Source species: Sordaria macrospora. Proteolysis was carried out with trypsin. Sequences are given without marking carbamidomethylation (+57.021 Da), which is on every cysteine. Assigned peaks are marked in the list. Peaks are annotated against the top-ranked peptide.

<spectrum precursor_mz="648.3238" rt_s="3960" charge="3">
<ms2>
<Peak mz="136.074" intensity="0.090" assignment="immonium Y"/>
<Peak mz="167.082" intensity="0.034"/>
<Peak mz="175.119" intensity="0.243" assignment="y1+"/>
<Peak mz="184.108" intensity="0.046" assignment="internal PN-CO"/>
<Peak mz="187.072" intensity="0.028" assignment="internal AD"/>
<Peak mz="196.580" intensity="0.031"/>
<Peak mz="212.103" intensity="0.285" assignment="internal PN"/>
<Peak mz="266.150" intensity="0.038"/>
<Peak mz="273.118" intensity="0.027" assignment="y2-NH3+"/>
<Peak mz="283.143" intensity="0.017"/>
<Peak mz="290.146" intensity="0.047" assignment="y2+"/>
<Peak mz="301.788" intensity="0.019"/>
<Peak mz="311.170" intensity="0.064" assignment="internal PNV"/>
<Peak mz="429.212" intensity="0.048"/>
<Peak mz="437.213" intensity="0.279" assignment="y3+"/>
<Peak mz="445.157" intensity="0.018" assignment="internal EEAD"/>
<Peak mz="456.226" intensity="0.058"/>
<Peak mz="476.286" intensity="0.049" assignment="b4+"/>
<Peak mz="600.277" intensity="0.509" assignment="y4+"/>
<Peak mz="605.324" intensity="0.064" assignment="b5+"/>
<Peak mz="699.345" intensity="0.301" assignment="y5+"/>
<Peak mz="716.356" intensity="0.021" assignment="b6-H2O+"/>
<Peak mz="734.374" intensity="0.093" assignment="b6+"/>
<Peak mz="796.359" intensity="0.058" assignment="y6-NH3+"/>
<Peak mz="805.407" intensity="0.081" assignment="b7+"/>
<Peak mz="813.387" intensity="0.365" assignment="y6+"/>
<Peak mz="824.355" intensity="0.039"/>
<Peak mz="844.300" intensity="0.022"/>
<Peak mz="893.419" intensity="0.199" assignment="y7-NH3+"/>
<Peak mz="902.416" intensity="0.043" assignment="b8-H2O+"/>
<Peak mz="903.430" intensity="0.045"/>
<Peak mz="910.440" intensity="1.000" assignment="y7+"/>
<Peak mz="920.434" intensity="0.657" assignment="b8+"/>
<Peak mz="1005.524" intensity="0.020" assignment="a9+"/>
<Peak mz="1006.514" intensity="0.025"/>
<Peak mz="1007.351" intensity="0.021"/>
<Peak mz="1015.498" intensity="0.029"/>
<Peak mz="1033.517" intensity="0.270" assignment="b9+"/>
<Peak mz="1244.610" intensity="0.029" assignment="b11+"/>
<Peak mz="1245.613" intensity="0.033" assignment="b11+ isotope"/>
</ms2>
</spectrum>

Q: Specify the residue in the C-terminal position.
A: Arginine, symbol R.

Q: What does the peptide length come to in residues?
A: The peptide is 16 residues long.

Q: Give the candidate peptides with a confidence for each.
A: KFSIEEADLPNVYFDR (confident, 99%)

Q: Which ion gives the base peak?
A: The identity of the m/z 910.440 peak is y7+: the last 7 residues (PNVYFDR), charge 1+.

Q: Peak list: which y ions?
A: y1, y2, y3, y4, y5, y6 and y7.

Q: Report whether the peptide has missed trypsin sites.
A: 1 missed, following K1.

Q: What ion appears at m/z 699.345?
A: m/z 699.345 is labelled y5+, which refers to the last 5 residues (VYFDR), charge 1+.